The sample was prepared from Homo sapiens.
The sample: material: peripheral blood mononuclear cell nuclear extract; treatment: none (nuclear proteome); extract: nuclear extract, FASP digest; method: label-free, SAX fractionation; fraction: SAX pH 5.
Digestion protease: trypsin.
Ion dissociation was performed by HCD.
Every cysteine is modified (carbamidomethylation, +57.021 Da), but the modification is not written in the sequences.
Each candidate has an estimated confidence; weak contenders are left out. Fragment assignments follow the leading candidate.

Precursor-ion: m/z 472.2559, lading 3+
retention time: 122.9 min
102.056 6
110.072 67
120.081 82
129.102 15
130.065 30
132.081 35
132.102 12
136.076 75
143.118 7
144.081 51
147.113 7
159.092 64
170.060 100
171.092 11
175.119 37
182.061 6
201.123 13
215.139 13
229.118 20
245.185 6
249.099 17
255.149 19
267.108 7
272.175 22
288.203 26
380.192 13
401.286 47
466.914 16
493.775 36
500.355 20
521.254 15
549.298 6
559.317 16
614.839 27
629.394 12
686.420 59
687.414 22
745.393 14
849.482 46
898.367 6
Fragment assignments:
102.06  immonium E
110.07  immonium H
136.08  immonium Y
159.09  immonium W
175.12  y1
201.12  internal EV-CO
229.12  internal EV
249.10  internal EH-H2O
267.11  internal EH
272.18  a2
288.20  y2
380.19  internal IEH
401.29  y3
493.78  y8++
500.36  y4
614.84  y10++
629.39  y5
686.42  y6
849.48  y7
Possible identities:
#1 WIEHYGEVLIR (99%)
Modifications: none
Chemical formula: C67H99N17O17
Calculated mass: 1413.7405 Da
Precursor mass error: +3.8 ppm
Intensity explained: 56%
Bond coverage: 9 of 10
Organism: Homo sapiens
Order not fixed by the main ion series: I2-E3